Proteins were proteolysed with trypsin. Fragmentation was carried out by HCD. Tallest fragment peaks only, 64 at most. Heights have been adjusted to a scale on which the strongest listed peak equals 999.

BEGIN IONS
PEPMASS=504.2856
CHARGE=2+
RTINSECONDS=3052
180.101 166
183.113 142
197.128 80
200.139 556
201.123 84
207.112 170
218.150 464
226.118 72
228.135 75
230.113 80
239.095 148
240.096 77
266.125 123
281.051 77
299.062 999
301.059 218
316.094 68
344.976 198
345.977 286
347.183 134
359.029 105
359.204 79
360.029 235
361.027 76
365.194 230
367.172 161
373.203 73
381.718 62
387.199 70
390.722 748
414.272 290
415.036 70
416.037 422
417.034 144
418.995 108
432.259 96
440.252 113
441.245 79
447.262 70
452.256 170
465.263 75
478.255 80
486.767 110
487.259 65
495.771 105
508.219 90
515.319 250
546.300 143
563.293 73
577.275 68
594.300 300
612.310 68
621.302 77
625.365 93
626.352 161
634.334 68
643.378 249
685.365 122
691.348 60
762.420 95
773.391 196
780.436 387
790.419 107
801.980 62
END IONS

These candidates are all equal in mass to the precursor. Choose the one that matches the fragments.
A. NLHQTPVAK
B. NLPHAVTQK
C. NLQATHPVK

A, peptide NLHQTPVAK. Matched b and y fragment ions: 12 for A, 4 for B and 4 for C.

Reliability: 99%
Peak identities:
  390.72 y7++
  200.14 a2+
  218.15 y2+
  780.44 y7+
  594.30 b5+
  414.27 y4+
  515.32 y5+
  643.38 y6+
  365.19 b3+
  773.39 b7-NH3+
  626.35 y6-NH3+
  367.17 int(HQT)
  347.18 b3-H2O+
  266.13 int(HQ)
  790.42 b7+
  495.77 precursor-NH3++
  762.42 y7-H2O+
  625.37 y6-H2O+
  201.12 y2-NH3+
  197.13 int(PV)
  230.11 int(QT)
  228.14 b2+
  387.20 b7-NH3++
  447.26 y8++
  577.28 b5-NH3+
  381.72 y7-H2O++
  691.35 b6+